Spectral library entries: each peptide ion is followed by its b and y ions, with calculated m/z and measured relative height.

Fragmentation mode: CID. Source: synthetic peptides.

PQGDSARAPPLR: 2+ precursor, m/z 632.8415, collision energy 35
    Masse 226.119 Int. 5 b2
    Masse 283.140 Int. 2 b3
    Masse 288.203 Int. 1 y2
    Masse 355.227 Int. 1 y6^2
    Masse 356.672 Int. 1 b7^2
    Masse 385.256 Int. 3 y3
    Masse 390.746 Int. 2 y7^2
    Masse 392.191 Int. 1 b8^2
    Masse 398.167 Int. 8 b4
    Masse 434.262 Int. 100 y8^2
    Masse 440.717 Int. 1 b9^2
    Masse 482.309 Int. 34 y4
    Masse 485.199 Int. 1 b5
    Masse 489.244 Int. 1 b10^2
    Masse 491.775 Int. 5 y9^2
    Masse 520.286 Int. 8 y10^2
    Masse 545.786 Int. 5 b11^2
    Masse 553.346 Int. 22 y5
    Masse 556.236 Int. 1 b6
    Masse 584.315 Int. 7 y11^2
    Masse 709.447 Int. 1 y6
    Masse 712.337 Int. 12 b7
    Masse 780.484 Int. 1 y7
    Masse 783.374 Int. 15 b8
    Masse 867.516 Int. 8 y8
    Masse 880.427 Int. 3 b9
    Masse 977.480 Int. 1 b10
    Masse 982.543 Int. 1 y9
    Masse 1039.564 Int. 2 y10
    Masse 1090.564 Int. 29 b11
    Masse 1167.623 Int. 1 y11

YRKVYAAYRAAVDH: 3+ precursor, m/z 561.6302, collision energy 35
    Masse 156.077 Int. 1 y1
    Masse 221.108 Int. 1 y4^2
    Masse 271.104 Int. 3 y2
    Masse 274.171 Int. 1 b4^2
    Masse 320.172 Int. 2 b2
    Masse 355.703 Int. 1 b5^2
    Masse 370.172 Int. 1 y3
    Masse 391.221 Int. 1 b6^2
    Masse 416.209 Int. 1 y7^2
    Masse 441.209 Int. 1 y4
    Masse 448.267 Int. 1 b3
    Masse 451.728 Int. 1 y8^2
    Masse 487.246 Int. 1 y9^2
    Masse 508.272 Int. 1 b8^2
    Masse 512.246 Int. 2 y5
    Masse 547.335 Int. 3 b4
    Masse 568.778 Int. 1 y10^2
    Masse 586.322 Int. 5 b9^2
    Masse 618.312 Int. 2 y11^2
    Masse 621.841 Int. 1 b10^2
    Masse 657.359 Int. 9 b11^2
    Masse 668.347 Int. 1 y6
    Masse 682.359 Int. 5 y12^2
    Masse 706.893 Int. 13 b12^2
    Masse 710.398 Int. 1 b5
    Masse 760.410 Int. 1 y13^2
    Masse 764.407 Int. 100 b13^2
    Masse 781.436 Int. 1 b6
    Masse 831.411 Int. 1 y7
    Masse 852.473 Int. 1 b7
    Masse 902.448 Int. 1 y8
    Masse 973.485 Int. 1 y9
    Masse 1015.536 Int. 1 b8
    Masse 1136.548 Int. 1 y10
    Masse 1171.637 Int. 1 b9
    Masse 1235.617 Int. 1 y11
    Masse 1363.712 Int. 1 y12
    Masse 1412.780 Int. 1 b12

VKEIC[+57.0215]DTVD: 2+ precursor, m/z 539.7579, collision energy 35
    Masse 228.171 Int. 11 b2
    Masse 233.113 Int. 12 y2
    Masse 334.161 Int. 4 y3
    Masse 357.213 Int. 4 b3
    Masse 373.181 Int. 1 b6^2
    Masse 423.705 Int. 18 b7^2
    Masse 449.188 Int. 20 y4
    Masse 470.297 Int. 43 b4
    Masse 473.239 Int. 100 b8^2
    Masse 609.218 Int. 45 y5
    Masse 630.328 Int. 41 b5
    Masse 722.303 Int. 4 y6
    Masse 745.355 Int. 16 b6
    Masse 846.403 Int. 56 b7
    Masse 851.345 Int. 20 y7
    Masse 945.471 Int. 73 b8
    Masse 979.440 Int. 1 y8

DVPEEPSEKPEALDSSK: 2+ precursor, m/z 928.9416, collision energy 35
    Masse 321.177 Int. 4 y3
    Masse 436.204 Int. 1 y4
    Masse 441.198 Int. 1 b4
    Masse 487.761 Int. 1 y9^2
    Masse 549.288 Int. 1 y5
    Masse 552.283 Int. 1 y10^2
    Masse 554.761 Int. 1 b10^2
    Masse 570.241 Int. 2 b5
    Masse 595.799 Int. 1 y11^2
    Masse 619.283 Int. 1 b11^2
    Masse 620.325 Int. 2 y6
    Masse 644.325 Int. 7 y12^2
    Masse 654.801 Int. 1 b12^2
    Masse 667.293 Int. 1 b6
    Masse 708.846 Int. 6 y13^2
    Masse 711.343 Int. 1 b13^2
    Masse 749.368 Int. 1 y7
    Masse 754.325 Int. 1 b7
    Masse 773.368 Int. 1 y14^2
    Masse 812.373 Int. 1 b15^2
    Masse 821.894 Int. 100 y15^2
    Masse 846.420 Int. 13 y8
    Masse 855.889 Int. 1 b16^2
    Masse 871.428 Int. 30 y16^2
    Masse 883.368 Int. 2 b8
    Masse 974.515 Int. 7 y9
    Masse 1011.463 Int. 1 b9
    Masse 1103.558 Int. 2 y10
    Masse 1108.516 Int. 1 b10
    Masse 1190.590 Int. 1 y11
    Masse 1237.558 Int. 1 b11
    Masse 1287.643 Int. 34 y12
    Masse 1308.595 Int. 1 b12
    Masse 1416.685 Int. 2 y13
    Masse 1421.679 Int. 1 b13
    Masse 1536.706 Int. 3 b14
    Masse 1545.728 Int. 1 y14
    Masse 1623.738 Int. 1 b15
    Masse 1642.781 Int. 2 y15
    Masse 1710.771 Int. 1 b16

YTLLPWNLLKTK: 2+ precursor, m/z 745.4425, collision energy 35
    Masse 248.160 Int. 1 y2
    Masse 265.118 Int. 1 b2
    Masse 376.255 Int. 2 y3
    Masse 378.202 Int. 7 b3
    Masse 451.777 Int. 1 y7^2
    Masse 489.340 Int. 1 y4
    Masse 491.286 Int. 6 b4
    Masse 500.303 Int. 8 y8^2
    Masse 556.845 Int. 5 y9^2
    Masse 588.339 Int. 1 b5
    Masse 602.424 Int. 1 y5
    Masse 613.387 Int. 8 y10^2
    Masse 663.911 Int. 3 y11^2
    Masse 672.390 Int. 1 b11^2
    Masse 716.466 Int. 3 y6
    Masse 774.419 Int. 1 b6
    Masse 888.461 Int. 1 b7
    Masse 902.546 Int. 2 y7
    Masse 999.599 Int. 100 y8
    Masse 1001.545 Int. 3 b8
    Masse 1112.683 Int. 8 y9
    Masse 1114.630 Int. 2 b9
    Masse 1225.767 Int. 5 y10
    Masse 1242.724 Int. 1 b10
    Masse 1326.814 Int. 1 y11
    Masse 1343.772 Int. 2 b11

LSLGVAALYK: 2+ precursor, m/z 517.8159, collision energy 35
    Masse 147.113 Int. 2 y1
    Masse 201.123 Int. 32 b2
    Masse 283.171 Int. 2 y5^2
    Masse 310.176 Int. 12 y2
    Masse 314.207 Int. 5 b3
    Masse 332.705 Int. 2 y6^2
    Masse 361.216 Int. 2 y7^2
    Masse 371.229 Int. 14 b4
    Masse 417.758 Int. 44 y8^2
    Masse 423.260 Int. 13 y3
    Masse 461.274 Int. 14 y9^2
    Masse 470.297 Int. 28 b5
    Masse 494.297 Int. 23 y4
    Masse 541.334 Int. 7 b6
    Masse 565.334 Int. 67 y5
    Masse 612.372 Int. 9 b7
    Masse 664.403 Int. 24 y6
    Masse 721.424 Int. 100 y7
    Masse 725.456 Int. 6 b8
    Masse 834.508 Int. 96 y8
    Masse 888.519 Int. 9 b9
    Masse 921.540 Int. 18 y9

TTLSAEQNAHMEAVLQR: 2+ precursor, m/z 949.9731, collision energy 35
    Masse 303.178 Int. 8 y2
    Masse 316.187 Int. 1 b3
    Masse 403.219 Int. 3 b4
    Masse 416.262 Int. 45 y3
    Masse 474.256 Int. 5 b5
    Masse 492.258 Int. 5 y8^2
    Masse 515.330 Int. 25 y4
    Masse 527.252 Int. 5 b10^2
    Masse 586.367 Int. 54 y5
    Masse 603.298 Int. 8 b6
    Masse 648.828 Int. 5 y11^2
    Masse 657.293 Int. 6 b12^2
    Masse 713.349 Int. 23 y12^2
    Masse 715.410 Int. 55 y6
    Masse 731.357 Int. 6 b7
    Masse 742.346 Int. 3 b14^2
    Masse 748.867 Int. 26 y13^2
    Masse 792.383 Int. 53 y14^2
    Masse 845.400 Int. 17 b8
    Masse 846.450 Int. 79 y7
    Masse 848.925 Int. 34 y15^2
    Masse 899.449 Int. 12 y16^2
    Masse 916.437 Int. 13 b9
    Masse 983.509 Int. 100 y8
    Masse 1053.496 Int. 37 b10
    Masse 1054.546 Int. 67 y9
    Masse 1168.589 Int. 66 y10
    Masse 1184.536 Int. 36 b11
    Masse 1296.648 Int. 41 y11
    Masse 1313.579 Int. 30 b12
    Masse 1384.616 Int. 26 b13
    Masse 1425.690 Int. 30 y12
    Masse 1483.685 Int. 41 b14
    Masse 1496.727 Int. 9 y13
    Masse 1583.760 Int. 6 y14
    Masse 1596.769 Int. 11 b15
    Masse 1696.844 Int. 2 y15
    Masse 1724.827 Int. 13 b16

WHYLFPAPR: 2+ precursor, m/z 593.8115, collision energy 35
    Masse 175.119 Int. 1 y1
    Masse 220.634 Int. 1 y4^2
    Masse 272.172 Int. 1 y2
    Masse 294.169 Int. 1 y5^2
    Masse 324.146 Int. 49 b2
    Masse 343.209 Int. 1 y3
    Masse 374.184 Int. 1 b5^2
    Masse 422.711 Int. 1 b6^2
    Masse 432.242 Int. 1 y7^2
    Masse 440.262 Int. 23 y4
    Masse 458.229 Int. 1 b7^2
    Masse 487.209 Int. 27 b3
    Masse 500.772 Int. 22 y8^2
    Masse 506.756 Int. 1 b8^2
    Masse 587.330 Int. 21 y5
    Masse 600.293 Int. 3 b4
    Masse 700.414 Int. 28 y6
    Masse 747.361 Int. 14 b5
    Masse 844.414 Int. 1 b6
    Masse 863.477 Int. 100 y7
    Masse 915.451 Int. 2 b7
    Masse 1000.536 Int. 1 y8
    Masse 1012.504 Int. 1 b8

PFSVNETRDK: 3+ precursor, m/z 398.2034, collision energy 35
    Masse 147.113 Int. 3 y1
    Masse 245.128 Int. 9 b2
    Masse 260.148 Int. 17 y4^2
    Masse 262.140 Int. 1 y2
    Masse 324.669 Int. 1 y5^2
    Masse 332.160 Int. 3 b3
    Masse 381.691 Int. 6 y6^2
    Masse 418.241 Int. 2 y3
    Masse 431.225 Int. 8 y7^2
    Masse 431.229 Int. 8 b4
    Masse 466.235 Int. 7 b8^2
    Masse 474.741 Int. 100 y8^2
    Masse 519.289 Int. 7 y4
    Masse 523.749 Int. 13 b9^2
    Masse 545.272 Int. 1 b5
    Masse 548.275 Int. 95 y9^2
    Masse 648.331 Int. 3 y5
    Masse 674.314 Int. 2 b6
    Masse 762.374 Int. 5 y6
    Masse 775.362 Int. 1 b7
    Masse 861.442 Int. 1 y7
    Masse 931.463 Int. 1 b8
    Masse 948.474 Int. 1 y8

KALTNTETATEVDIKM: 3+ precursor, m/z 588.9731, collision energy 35
    Masse 196.122 Int. 1 y3^2
    Masse 200.139 Int. 1 b2
    Masse 207.639 Int. 1 b4^2
    Masse 278.153 Int. 8 y2
    Masse 303.170 Int. 1 y5^2
    Masse 313.223 Int. 1 b3
    Masse 315.184 Int. 1 b6^2
    Masse 367.691 Int. 1 y6^2
    Masse 379.706 Int. 2 b7^2
    Masse 391.237 Int. 5 y3
    Masse 414.271 Int. 2 b4
    Masse 418.215 Int. 3 y7^2
    Masse 430.230 Int. 2 b8^2
    Masse 465.748 Int. 4 b9^2
    Masse 504.258 Int. 5 y9^2
    Masse 506.264 Int. 10 y4
    Masse 516.272 Int. 4 b10^2
    Masse 528.314 Int. 2 b5
    Masse 605.333 Int. 6 y5
    Masse 619.303 Int. 1 y11^2
    Masse 629.362 Int. 1 b6
    Masse 630.328 Int. 6 b12^2
    Masse 676.324 Int. 2 y12^2
    Masse 687.841 Int. 6 b13^2
    Masse 726.848 Int. 3 y13^2
    Masse 734.375 Int. 4 y6
    Masse 744.383 Int. 44 b14^2
    Masse 758.404 Int. 3 b7
    Masse 783.390 Int. 2 y14^2
    Masse 808.430 Int. 100 b15^2
    Masse 818.909 Int. 4 y15^2
    Masse 835.423 Int. 4 y7
    Masse 859.452 Int. 2 b8
    Masse 906.460 Int. 1 y8
    Masse 930.489 Int. 2 b9
    Masse 1007.508 Int. 2 y9
    Masse 1031.537 Int. 1 b10
    Masse 1136.550 Int. 1 y10
    Masse 1160.579 Int. 1 b11
    Masse 1259.648 Int. 1 b12
    Masse 1374.675 Int. 1 b13
    Masse 1487.759 Int. 1 b14

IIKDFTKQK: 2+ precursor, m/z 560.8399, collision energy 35
    Masse 227.175 Int. 9 b2
    Masse 275.171 Int. 5 y2
    Masse 309.186 Int. 1 b5^2
    Masse 326.195 Int. 1 y5^2
    Masse 355.270 Int. 3 b3
    Masse 383.708 Int. 2 y6^2
    Masse 403.266 Int. 5 y3
    Masse 423.758 Int. 1 b7^2
    Masse 447.756 Int. 100 y7^2
    Masse 470.297 Int. 17 b4
    Masse 487.787 Int. 6 b8^2
    Masse 504.298 Int. 46 y8^2
    Masse 504.314 Int. 46 y4
    Masse 617.366 Int. 4 b5
    Masse 651.382 Int. 26 y5
    Masse 718.413 Int. 5 b6
    Masse 766.409 Int. 64 y6
    Masse 846.508 Int. 13 b7
    Masse 894.504 Int. 62 y7
    Masse 974.567 Int. 9 b8
    Masse 1007.588 Int. 2 y8